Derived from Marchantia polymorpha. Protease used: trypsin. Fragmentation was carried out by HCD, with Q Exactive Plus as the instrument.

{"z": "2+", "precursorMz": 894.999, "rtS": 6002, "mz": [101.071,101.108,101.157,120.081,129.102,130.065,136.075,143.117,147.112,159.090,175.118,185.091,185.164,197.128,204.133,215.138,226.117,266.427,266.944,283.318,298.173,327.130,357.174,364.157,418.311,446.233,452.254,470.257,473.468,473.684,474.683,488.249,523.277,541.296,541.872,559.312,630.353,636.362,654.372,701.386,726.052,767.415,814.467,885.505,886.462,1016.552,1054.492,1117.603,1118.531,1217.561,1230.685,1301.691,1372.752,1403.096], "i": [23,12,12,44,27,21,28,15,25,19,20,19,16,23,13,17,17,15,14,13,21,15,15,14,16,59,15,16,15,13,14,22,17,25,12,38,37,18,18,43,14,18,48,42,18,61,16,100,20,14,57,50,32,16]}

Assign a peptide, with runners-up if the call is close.
1) TTLTAALTMALAAIGGGAGK (99%)

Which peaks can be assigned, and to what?
y1 +K (147.112), y2 +G (204.133), y6 (446.233), y8 +AI (630.353), y9 +A (701.386), y10 +L (814.467), y11 +A (885.505), y12 +M (1016.552), y13 +T (1117.603), y15 +AL (1301.691), y16 +A (1372.752), b6 (559.312), b13 (1230.685), y1-H2O (129.102), b2-H2O (185.091), b3-H2O (298.173), b5-H2O (470.257), b6-H2O (541.296), b7-H2O (654.372), b9-H2O (886.462), int(TL-H2O) (197.128), int(TL) (215.138), imm. K (101.108)

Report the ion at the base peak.
m/z 1117.603 is y13: the last 13 residues (TMALAAIGGGAGK), charge 1+.

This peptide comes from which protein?
Elongation factor Tu (AXG93_1052s1180, A0A176VVX8), residues 138 to 157 (shared; other genes: 1).

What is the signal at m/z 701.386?
What appears at m/z 701.386 is y9, namely the last 9 residues (AAIGGGAGK), charge 1+.

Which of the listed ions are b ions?
b6 and b13.